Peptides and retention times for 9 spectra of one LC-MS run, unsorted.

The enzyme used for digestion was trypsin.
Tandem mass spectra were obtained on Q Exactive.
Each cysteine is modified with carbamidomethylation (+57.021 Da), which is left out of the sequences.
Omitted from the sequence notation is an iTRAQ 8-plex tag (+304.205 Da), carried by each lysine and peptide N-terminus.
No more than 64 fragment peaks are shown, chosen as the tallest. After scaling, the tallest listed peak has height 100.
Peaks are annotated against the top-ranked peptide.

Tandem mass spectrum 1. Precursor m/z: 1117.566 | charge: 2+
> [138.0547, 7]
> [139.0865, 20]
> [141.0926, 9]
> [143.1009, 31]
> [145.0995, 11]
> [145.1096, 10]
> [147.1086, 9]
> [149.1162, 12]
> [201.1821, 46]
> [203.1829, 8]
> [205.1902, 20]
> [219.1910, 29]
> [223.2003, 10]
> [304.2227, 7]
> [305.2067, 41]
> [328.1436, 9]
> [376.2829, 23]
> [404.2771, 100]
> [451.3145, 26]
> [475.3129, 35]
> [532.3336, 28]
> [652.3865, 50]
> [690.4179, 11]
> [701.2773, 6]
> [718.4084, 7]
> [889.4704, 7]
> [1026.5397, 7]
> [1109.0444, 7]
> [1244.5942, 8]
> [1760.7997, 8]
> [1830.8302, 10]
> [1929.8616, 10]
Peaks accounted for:
  451.3145 y1 +K
  652.3865 y3 +SN
  1026.5397 y7
  1244.5942 y9 +MS
  1830.8302 y15
  404.2771 b1 +V
  475.3129 b2 +A
  532.3336 b3 +G
  718.4084 b4 +W
  889.4704 b6 +GN
  376.2829 a1
  690.4179 a4
  1109.0444 parent-NH3 2+
  305.2067 intact tag
Likeliest peptide: VAGWGNTMSSTADSNK - very strong, 99%
RT (min): 26.2

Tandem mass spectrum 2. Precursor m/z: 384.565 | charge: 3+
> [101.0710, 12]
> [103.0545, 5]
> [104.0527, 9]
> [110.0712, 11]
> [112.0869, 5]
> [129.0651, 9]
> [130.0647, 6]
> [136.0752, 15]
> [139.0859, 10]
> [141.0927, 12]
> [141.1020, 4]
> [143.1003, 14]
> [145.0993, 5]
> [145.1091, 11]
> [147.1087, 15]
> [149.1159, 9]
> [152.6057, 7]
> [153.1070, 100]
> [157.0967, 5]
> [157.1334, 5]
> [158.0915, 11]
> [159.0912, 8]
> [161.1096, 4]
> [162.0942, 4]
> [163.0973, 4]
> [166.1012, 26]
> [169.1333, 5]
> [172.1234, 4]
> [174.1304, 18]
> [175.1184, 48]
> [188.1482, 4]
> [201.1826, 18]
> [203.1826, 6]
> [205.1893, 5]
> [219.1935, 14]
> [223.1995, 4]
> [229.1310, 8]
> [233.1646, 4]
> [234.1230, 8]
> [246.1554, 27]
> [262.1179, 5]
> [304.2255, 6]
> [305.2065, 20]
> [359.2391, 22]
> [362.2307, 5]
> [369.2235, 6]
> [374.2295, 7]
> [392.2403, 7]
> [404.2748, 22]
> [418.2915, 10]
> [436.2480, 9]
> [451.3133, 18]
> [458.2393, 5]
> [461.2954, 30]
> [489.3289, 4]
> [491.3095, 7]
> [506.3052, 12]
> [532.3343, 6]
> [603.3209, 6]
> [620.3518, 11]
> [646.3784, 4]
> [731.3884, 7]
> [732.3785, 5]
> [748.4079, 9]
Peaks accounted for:
  175.1184 y1 +R
  246.1554 y2 +A
  359.2391 y3 +L
  506.3052 y4 +F
  620.3518 y5 +N
  748.4079 y7 +GA
  404.2748 b1 +V
  461.2954 b2 +G
  532.3343 b3 +A
  646.3784 b4 +N
  158.0915 y1-NH3
  229.1310 y2-NH3
  603.3209 y5-NH3
  731.3884 y7-NH3
  112.0869 R-NH3 immonium
Likeliest peptide: VGANFLAR - very strong, 99%
RT (min): 26.1

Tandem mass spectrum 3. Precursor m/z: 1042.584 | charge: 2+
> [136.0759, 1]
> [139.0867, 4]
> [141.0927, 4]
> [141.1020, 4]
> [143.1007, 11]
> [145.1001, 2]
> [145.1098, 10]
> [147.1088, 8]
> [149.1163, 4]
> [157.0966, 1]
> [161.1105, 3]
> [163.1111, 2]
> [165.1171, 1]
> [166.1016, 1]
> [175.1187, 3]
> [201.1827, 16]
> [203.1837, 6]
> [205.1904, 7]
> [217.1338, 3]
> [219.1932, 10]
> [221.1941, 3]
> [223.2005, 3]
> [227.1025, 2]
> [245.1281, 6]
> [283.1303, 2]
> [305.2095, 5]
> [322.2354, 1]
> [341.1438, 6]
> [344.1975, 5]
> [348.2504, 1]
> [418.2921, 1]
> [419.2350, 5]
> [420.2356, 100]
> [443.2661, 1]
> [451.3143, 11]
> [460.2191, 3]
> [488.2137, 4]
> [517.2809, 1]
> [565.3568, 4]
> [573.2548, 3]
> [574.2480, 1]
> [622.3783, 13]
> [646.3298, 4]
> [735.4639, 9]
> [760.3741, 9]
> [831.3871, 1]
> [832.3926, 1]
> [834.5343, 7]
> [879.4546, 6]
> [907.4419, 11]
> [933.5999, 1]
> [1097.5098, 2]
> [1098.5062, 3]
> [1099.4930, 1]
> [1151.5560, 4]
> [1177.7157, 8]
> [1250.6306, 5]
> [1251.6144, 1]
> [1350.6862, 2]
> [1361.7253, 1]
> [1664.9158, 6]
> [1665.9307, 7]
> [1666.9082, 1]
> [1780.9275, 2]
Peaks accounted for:
  451.3143 y1 +K
  565.3568 y2 +N
  622.3783 y3 +G
  735.4639 y4 +L
  834.5343 y5 +V
  933.5999 y6 +V
  1177.7157 y8 +PF
  1664.9158 y12
  420.2356 b1 +D
  517.2809 b2 +P
  646.3298 b3 +E
  760.3741 b4 +N
  907.4419 b5 +F
  1151.5560 b7 +PF
  1250.6306 b8 +V
  217.1338 internal FP-CO
  227.1025 internal PE
  245.1281 internal FP
  341.1438 internal PEN
  488.2137 internal PENF
  305.2095 intact tag
  1665.9307 y12 13C
Likeliest peptide: DPENFPFVVLGNK - very strong, 99%
RT (min): 55.0

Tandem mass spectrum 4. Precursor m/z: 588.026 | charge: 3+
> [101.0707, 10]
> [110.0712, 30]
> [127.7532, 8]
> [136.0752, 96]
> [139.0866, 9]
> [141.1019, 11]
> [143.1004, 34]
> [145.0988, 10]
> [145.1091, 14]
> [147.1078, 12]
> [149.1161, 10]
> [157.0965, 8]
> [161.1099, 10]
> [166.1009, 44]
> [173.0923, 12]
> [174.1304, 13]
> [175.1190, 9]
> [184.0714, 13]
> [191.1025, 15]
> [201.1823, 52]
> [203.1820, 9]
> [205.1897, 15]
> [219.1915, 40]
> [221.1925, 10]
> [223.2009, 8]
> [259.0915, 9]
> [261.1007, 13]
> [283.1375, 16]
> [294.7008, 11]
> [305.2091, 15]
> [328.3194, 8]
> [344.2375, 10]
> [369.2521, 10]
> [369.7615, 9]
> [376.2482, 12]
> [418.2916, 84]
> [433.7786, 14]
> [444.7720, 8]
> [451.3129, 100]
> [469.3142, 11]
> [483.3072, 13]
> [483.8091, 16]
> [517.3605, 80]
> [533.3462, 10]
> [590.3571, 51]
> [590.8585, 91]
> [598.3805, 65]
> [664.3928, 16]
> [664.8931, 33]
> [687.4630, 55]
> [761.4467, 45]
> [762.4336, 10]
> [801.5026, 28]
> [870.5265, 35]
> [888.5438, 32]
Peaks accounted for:
  451.3129 y1 +K
  598.3805 y2 +F
  761.4467 y3 +Y
  418.2916 b1 +L
  517.3605 b2 +V
  687.4630 b4 +AV
  801.5026 b5 +N
  888.5438 b6 +S
  870.5265 b6-H2O
  136.0752 Y immonium
  305.2091 intact tag
Likeliest peptide: LVAVNSIYFK - very strong, 99%
RT (min): 53.2

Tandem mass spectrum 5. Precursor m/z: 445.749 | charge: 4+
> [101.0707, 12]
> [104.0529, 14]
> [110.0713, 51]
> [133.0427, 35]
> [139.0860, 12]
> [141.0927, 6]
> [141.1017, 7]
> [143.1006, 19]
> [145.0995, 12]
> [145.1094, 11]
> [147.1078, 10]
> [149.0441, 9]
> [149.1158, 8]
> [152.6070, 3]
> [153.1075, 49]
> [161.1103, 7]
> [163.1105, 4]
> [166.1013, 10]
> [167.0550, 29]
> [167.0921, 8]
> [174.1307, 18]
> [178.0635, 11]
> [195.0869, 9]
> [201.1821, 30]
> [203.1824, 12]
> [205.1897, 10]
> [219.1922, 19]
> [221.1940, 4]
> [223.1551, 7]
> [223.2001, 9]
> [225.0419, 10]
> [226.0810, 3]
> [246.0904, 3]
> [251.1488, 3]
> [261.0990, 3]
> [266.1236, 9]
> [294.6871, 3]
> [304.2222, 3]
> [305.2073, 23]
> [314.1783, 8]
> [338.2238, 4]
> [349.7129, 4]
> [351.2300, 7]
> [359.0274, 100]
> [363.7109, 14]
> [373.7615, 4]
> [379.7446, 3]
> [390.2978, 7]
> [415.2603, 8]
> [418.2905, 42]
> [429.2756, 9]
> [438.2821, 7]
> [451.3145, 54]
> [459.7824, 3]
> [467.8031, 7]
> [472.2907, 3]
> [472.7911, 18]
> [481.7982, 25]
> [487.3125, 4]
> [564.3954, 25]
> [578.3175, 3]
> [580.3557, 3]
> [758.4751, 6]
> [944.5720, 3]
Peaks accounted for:
  451.3145 y1 +K
  564.3954 y2 +L
  351.2300 y3 2+ +H
  758.4751 y4 +G
  379.7446 y4 2+
  415.2603 y5 2+ +A
  418.2905 b1 +L
  578.3175 b2 +C
  390.2978 a1
  266.1236 internal AGH
  101.0707 Q immonium
  104.0529 M immonium
  110.0713 H immonium
  133.0427 C(cam) immonium
  305.2073 intact tag
Likeliest peptide: LCQNMAGHLK - very strong, 99%
RT (min): 18.1

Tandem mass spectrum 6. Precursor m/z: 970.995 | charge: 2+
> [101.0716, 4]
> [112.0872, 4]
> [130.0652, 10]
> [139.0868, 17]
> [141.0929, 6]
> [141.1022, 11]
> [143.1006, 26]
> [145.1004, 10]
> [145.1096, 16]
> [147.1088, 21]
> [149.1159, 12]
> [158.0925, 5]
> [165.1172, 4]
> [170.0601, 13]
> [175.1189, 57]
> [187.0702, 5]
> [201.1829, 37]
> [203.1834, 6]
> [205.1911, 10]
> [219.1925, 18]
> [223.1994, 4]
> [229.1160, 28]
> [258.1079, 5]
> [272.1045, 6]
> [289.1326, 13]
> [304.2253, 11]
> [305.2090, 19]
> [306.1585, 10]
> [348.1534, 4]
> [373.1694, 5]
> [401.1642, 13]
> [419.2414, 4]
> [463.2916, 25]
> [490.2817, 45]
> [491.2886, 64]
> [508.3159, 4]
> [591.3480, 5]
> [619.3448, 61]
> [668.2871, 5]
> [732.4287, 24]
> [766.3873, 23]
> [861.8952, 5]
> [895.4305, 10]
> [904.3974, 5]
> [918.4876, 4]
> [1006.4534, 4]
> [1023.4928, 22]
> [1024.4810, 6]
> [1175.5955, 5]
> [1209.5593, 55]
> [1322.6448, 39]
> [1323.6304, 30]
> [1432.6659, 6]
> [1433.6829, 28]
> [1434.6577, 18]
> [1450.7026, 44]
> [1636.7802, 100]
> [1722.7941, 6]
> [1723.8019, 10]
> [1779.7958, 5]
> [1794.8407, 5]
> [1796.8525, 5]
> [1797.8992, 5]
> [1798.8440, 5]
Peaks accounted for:
  175.1189 y1 +R
  306.1585 y2 +M
  419.2414 y3 +L
  490.2817 y4 +A
  766.3873 y6 +FE
  895.4305 y7 +E
  1023.4928 y8 +Q
  1209.5593 y10 +GE
  1450.7026 y12 +QI
  491.2886 b1 +W
  619.3448 b2 +Q
  732.4287 b3 +I
  918.4876 b5 +GE
  1175.5955 b7 +QE
  1322.6448 b8 +F
  158.0925 y1-NH3
  289.1326 y2-NH3
  1006.4534 y8-NH3
  1432.6659 y12-H2O
  1433.6829 b9-H2O
  1434.6577 b9-NH3
  463.2916 a1
  591.3480 a2
  187.0702 internal GE
  258.1079 internal EQ
  348.1534 internal FEA
  101.0716 Q immonium
  112.0872 R-NH3 immonium
  305.2090 intact tag
Likeliest peptide: WQIGEQEFEALMR - very strong, 99%
RT (min): 57.1

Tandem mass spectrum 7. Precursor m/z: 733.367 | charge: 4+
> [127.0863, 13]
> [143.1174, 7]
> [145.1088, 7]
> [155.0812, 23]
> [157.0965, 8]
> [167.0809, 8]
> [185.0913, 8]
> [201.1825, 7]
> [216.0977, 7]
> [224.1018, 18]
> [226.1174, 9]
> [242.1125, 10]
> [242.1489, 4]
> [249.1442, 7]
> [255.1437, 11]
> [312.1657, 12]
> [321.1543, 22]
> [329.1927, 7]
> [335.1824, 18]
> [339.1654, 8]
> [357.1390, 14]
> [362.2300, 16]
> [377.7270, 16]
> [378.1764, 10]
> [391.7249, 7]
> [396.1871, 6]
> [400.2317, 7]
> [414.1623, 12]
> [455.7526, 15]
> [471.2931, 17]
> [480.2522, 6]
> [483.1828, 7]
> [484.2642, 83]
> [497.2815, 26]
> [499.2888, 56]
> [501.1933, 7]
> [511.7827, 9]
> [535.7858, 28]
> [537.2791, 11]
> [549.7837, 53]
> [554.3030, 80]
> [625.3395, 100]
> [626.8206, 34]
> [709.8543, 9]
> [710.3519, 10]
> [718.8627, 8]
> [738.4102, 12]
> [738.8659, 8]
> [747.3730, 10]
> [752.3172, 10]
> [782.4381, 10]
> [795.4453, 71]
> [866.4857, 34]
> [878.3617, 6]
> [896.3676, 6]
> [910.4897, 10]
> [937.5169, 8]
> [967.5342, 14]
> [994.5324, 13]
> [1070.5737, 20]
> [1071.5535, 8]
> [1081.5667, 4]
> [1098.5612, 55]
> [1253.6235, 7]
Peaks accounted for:
  329.1927 y3 +GPR
  400.2317 y4 +A
  497.2815 y5 +P
  249.1442 y5 2+
  554.3030 y6 +G
  625.3395 y7 +A
  738.4102 y8 +I
  795.4453 y9 +G
  866.4857 y10 +A
  937.5169 y11 +A
  994.5324 y12 +G
  1081.5667 y13 +S
  1253.6235 y15 +GD
  362.2300 b1 +G
  499.2888 b2 +H
  335.1824 b4 2+ +P[+15.9949]G
  782.4381 b5 +L
  391.7249 b5 2+
  910.4897 b6 +Q
  455.7526 b6 2+
  967.5342 b7 +G
  484.2642 b7 2+
  1098.5612 b8 +M
  549.7837 b8 2+
  626.8206 b10 2+ +PG
  718.8627 b12 2+ +PS
  747.3730 b13 2+ +G
  255.1437 y2-NH3
  312.1657 y3-NH3
  480.2522 y5-NH3
  537.2791 y6-NH3
  709.8543 b12-H2O 2+
  710.3519 b12-NH3 2+
  738.8659 b13-NH3 2+
  471.2931 a2
  127.0863 internal PG-CO
  155.0812 internal PG
  157.0965 internal PS-CO
  167.0809 internal PS-H2O
  185.0913 internal PS
  216.0977 internal SGA
  224.1018 internal GPS-H2O
  226.1174 internal AGP
  242.1125 internal GPS
  242.1489 internal LQ
  339.1654 internal PGPS
  357.1390 internal PSGD
  396.1871 internal PGPSG
  501.1933 internal PSGDSG
Likeliest peptide: GHP[+15.9949]GLQGMPGPSGPSGDSGAAGIAGPAGPR - very strong, 98%
RT (min): 21.2

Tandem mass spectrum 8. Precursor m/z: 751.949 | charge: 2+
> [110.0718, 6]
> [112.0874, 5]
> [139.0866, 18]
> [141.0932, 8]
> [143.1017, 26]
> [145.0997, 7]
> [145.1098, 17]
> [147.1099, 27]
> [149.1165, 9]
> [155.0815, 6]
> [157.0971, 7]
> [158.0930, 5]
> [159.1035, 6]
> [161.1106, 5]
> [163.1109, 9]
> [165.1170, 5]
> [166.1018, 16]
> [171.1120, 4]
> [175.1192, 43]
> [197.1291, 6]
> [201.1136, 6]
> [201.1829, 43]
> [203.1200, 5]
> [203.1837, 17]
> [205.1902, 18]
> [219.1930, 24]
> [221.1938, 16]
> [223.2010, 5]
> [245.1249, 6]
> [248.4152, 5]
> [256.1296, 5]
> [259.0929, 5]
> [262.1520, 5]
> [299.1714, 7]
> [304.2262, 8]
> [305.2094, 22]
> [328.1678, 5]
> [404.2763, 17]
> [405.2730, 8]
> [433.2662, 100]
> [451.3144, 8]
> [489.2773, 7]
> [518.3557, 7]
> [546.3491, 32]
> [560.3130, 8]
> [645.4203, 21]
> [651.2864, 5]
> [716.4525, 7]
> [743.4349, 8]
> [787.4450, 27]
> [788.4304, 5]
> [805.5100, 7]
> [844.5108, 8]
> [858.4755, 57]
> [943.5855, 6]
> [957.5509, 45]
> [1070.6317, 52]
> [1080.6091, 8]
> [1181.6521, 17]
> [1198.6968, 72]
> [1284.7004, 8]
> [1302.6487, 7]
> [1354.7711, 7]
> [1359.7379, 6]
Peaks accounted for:
  175.1192 y1 +R
  262.1520 y2 +S
  489.2773 y5 +GAV
  560.3130 y6 +A
  787.4450 y9 +GAV
  858.4755 y10 +A
  957.5509 y11 +V
  1070.6317 y12 +L
  433.2662 b1 +Q
  546.3491 b2 +L
  645.4203 b3 +V
  716.4525 b4 +A
  844.5108 b6 +GA
  943.5855 b7 +V
  158.0930 y1-NH3
  245.1249 y2-NH3
  405.2730 a1
  518.3557 a2
  743.4349 parent-NH3 2+
  171.1120 internal VA
  299.1714 internal VAGA
  112.0874 R-NH3 immonium
  305.2094 intact tag
Likeliest peptide: QLVAGAVAGAVSR - very strong, 99%
RT (min): 35.1

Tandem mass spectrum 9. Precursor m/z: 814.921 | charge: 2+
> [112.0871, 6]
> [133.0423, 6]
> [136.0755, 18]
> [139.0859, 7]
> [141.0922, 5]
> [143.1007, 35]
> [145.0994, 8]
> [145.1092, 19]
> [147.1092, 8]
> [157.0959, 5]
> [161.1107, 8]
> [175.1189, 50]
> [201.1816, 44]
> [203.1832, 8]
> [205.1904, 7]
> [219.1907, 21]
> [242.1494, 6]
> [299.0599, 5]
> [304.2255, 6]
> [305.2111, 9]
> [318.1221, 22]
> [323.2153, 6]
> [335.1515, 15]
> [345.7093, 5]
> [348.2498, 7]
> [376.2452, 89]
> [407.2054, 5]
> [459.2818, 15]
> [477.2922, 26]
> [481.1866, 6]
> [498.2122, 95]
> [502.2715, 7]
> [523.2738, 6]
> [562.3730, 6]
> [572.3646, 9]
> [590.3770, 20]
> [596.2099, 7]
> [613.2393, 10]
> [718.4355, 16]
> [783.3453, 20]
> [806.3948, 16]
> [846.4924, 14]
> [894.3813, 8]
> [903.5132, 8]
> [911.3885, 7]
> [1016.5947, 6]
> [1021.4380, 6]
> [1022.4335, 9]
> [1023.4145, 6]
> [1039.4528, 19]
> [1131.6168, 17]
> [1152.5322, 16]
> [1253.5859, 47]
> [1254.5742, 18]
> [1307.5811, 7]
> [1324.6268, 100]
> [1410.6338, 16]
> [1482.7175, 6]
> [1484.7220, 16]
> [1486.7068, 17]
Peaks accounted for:
  175.1189 y1 +R
  335.1515 y2 +C
  498.2122 y3 +Y
  613.2393 y4 +D
  783.3453 y6 +GL
  911.3885 y7 +Q
  1039.4528 y8 +Q
  1152.5322 y9 +L
  1253.5859 y10 +T
  376.2452 b1 +A
  477.2922 b2 +T
  590.3770 b3 +L
  718.4355 b4 +Q
  846.4924 b5 +Q
  903.5132 b6 +G
  1016.5947 b7 +L
  1131.6168 b8 +D
  318.1221 y2-NH3
  481.1866 y3-NH3
  596.2099 y4-NH3
  894.3813 y7-NH3
  1021.4380 y8-H2O
  1022.4335 y8-NH3
  459.2818 b2-H2O
  572.3646 b3-H2O
  348.2498 a1
  562.3730 a3
  806.3948 parent-NH3 2+
  242.1494 internal LQ
  112.0871 R-NH3 immonium
  133.0423 C(cam) immonium
  136.0755 Y immonium
  305.2111 intact tag
Likeliest peptide: ATLQQGLDYCR - very strong, 99%
RT (min): 20.8